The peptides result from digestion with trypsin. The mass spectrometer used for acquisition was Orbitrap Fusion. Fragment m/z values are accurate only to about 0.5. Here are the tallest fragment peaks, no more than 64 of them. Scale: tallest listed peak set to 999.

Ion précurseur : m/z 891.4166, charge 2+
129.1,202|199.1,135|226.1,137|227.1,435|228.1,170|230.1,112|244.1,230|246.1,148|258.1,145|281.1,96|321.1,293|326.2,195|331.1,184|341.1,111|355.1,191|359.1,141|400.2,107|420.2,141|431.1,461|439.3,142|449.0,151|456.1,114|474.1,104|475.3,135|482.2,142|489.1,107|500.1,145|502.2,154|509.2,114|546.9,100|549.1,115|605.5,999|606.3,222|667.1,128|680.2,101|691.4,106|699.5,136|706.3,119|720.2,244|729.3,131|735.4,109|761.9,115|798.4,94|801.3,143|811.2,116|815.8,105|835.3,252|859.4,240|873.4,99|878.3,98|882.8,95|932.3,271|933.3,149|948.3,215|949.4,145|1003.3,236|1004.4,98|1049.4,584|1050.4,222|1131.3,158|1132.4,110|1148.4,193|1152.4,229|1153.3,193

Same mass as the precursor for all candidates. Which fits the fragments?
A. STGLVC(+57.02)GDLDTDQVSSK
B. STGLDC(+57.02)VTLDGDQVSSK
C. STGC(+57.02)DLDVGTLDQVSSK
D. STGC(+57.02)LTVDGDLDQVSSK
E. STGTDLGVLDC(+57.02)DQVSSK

Selected: B, STGLDC(+57.02)VTLDGDQVSSK. b and y ions matched to peaks: 4 for A, 10 for B, 5 for C, 4 for D and 3 for E.

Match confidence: high
Identified fragments: 321.1 y3, 420.2 y4, 720.2 y7, 835.3 y8, 948.3 y9, 1049.4 y10, 1148.4 y11, 246.1 b3, 359.1 b4, 474.1 b5, 129.1 y1-H2O, 341.1 b4-H2O, 456.1 b5-H2O, 331.1 a4, 949.4 y9 M+1, 1050.4 y10 M+1